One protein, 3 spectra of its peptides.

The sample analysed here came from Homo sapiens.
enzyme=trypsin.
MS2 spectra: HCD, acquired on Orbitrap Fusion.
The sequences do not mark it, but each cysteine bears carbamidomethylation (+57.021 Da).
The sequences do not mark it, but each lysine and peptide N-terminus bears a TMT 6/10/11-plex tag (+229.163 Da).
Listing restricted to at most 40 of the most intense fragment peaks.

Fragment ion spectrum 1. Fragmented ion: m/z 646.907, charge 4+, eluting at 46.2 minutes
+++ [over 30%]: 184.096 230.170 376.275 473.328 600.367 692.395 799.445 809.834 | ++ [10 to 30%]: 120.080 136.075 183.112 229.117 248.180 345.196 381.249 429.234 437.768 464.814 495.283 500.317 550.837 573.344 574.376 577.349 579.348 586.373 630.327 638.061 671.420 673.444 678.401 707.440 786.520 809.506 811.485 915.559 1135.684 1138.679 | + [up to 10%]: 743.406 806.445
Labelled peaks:
ion	m/z
y1	376.28
y2	473.33
y3	574.38
y4	673.44
y5	786.52
b1	345.20
b5(2+)	500.32
b10(3+)	600.37
b11(3+)	638.06
tag ion	230.17
Candidate: DSKPIALKEEIVTPK, probability 99%

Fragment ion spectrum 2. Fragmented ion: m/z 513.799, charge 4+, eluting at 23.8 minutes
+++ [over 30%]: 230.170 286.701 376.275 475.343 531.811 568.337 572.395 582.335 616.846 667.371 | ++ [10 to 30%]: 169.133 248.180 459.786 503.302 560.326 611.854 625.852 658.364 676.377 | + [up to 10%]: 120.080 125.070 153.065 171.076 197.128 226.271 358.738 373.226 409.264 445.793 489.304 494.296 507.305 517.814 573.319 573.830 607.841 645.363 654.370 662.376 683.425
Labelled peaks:
ion	m/z
y1	376.28
y2	475.34
y3	572.40
y3(2+)	286.70
b2(2+)	358.74
b3(2+)	409.26
b4(2+)	459.79
b5(2+)	503.30
b6(2+)	531.81
b7(2+)	582.34
b8(2+)	625.85
b9(2+)	676.38
y4-H2O	683.43
b5-H2O(2+)	494.30
b8-H2O(2+)	616.85
b9-H2O(2+)	667.37
int. PV-CO	169.13
int. PV	197.13
tag ion	230.17
Candidate: KETTSGTSTEPVK, probability 99%

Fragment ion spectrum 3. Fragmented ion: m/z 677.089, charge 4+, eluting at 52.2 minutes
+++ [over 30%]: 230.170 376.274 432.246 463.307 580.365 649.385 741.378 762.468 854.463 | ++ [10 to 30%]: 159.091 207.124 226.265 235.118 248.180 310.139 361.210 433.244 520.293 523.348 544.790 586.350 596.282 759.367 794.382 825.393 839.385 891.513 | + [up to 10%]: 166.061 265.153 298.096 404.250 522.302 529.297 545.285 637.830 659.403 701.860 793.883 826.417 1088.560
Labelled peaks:
ion	m/z
y1	376.27
y2	463.31
y3	649.39
y4	762.47
y5	891.51
b1	361.21
b2	432.25
b3	529.30
b5	741.38
b6	854.46
b8(2+)	544.79
b9(2+)	637.83
b10(2+)	701.86
b11(2+)	759.37
b12(2+)	839.39
a2	404.25
int. PH-CO	207.12
int. PH	235.12
int. CH	298.10
int. PPD	310.14
immonium W	159.09
tag ion	230.17
Candidate: MAPPDLPHWQDCHELWSK, probability 99%

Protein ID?
Cyclin-dependent kinase 12 (CDK12, Q9NYV4).

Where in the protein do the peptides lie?
DSKPIALKEEIVTPK (502-516), MAPPDLPHWQDCHELWSK (1028-1045), KETTSGTSTEPVK (1068-1080).

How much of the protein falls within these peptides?
They cover 46 of 1490 residues (3%).